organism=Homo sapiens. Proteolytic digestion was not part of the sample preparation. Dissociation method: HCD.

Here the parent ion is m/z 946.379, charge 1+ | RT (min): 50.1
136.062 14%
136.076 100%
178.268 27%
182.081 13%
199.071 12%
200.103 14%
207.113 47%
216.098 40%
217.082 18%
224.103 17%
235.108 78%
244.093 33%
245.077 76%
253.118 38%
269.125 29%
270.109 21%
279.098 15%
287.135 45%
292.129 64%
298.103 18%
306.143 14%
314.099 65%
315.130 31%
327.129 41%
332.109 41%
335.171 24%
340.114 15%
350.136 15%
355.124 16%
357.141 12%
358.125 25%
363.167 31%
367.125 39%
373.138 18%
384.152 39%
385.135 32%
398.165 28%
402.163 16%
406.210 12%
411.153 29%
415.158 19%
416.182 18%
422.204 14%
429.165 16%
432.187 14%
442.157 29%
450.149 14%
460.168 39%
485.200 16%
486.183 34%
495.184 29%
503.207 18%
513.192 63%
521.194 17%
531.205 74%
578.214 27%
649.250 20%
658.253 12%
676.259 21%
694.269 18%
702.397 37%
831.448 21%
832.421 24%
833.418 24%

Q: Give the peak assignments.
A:
m/z 182.081: y_1
m/z 253.118: y_2
m/z 416.182: y_3
m/z 245.077: b_2
m/z 332.109: b_3
m/z 460.168: b_5
m/z 531.205: b_6
m/z 694.269: b_7
m/z 235.108: y_2-H2O
m/z 385.135: b_4-H2O
m/z 442.157: b_5-H2O
m/z 513.192: b_6-H2O
m/z 676.259: b_7-H2O
m/z 217.082: a_2
m/z 503.207: a_6
m/z 200.103: int. AGA
m/z 216.098: int. SAG
m/z 287.135: int. SAGA
m/z 292.129: int. GAY
m/z 306.143: int. AYA
m/z 363.167: int. AGAY
m/z 136.076: imm. Y

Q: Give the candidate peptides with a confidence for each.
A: DESAGAYAY (0.99)

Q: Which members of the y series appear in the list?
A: y1, y2 and y3.

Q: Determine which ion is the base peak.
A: The peak at m/z 136.076 is assigned to imm. Y, which represents the immonium ion of tyrosine.

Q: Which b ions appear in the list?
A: b2, b3, b5, b6 and b7.